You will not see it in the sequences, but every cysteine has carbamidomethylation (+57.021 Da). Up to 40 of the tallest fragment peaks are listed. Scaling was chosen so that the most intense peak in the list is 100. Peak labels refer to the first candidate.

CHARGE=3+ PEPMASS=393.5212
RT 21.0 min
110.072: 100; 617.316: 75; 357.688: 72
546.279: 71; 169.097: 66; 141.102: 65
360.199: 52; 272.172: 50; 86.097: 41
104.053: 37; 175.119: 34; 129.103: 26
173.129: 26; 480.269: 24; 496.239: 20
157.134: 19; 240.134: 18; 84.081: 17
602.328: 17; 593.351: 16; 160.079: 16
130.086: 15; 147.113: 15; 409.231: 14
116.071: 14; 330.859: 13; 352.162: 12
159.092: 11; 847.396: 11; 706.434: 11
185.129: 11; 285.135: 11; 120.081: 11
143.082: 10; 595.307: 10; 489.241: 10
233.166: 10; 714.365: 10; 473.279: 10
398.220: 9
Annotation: [(147.113, "y1"), (496.239, "y4"), (595.307, "y5"), (847.396, "y7"), (129.103, "y1-H2O"), (130.086, "y1-NH3"), (714.365, "y6-H2O"), (357.688, "y6-H2O++"), (352.162, "int. VDH"), (84.081, "Imm-K-NH3"), (104.053, "Imm-M"), (110.072, "Imm-H")]
Likeliest peptide: MTVDHVYGEK (prob. 90%)
Modifications: none | Chemical formula: C51H79N13O17S | Monoisotopic mass: 1177.5438 Da | Share of listed intensity explained: 32% | Backbone bonds with an ion: 4 of 9
Another precursor seems to contribute: APAWGGAR, charge 2, m/z 393.21; its peaks: b2 169.097, y1 175.119, b3 240.134, y4 360.199, y5 546.279, y6 617.316

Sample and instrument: Sample: Frankia alni ACN14a. Proteomic profiling of the nitrogen-fixing actinobacterium Frankia alni ACN14a to define proteins involved in its molecular dialogue with its actinorhizal plant host. Conditions of this sample: strain: ACN14a. Peptides were produced with trypsin as the protease. Analysis was carried out on Q Exactive.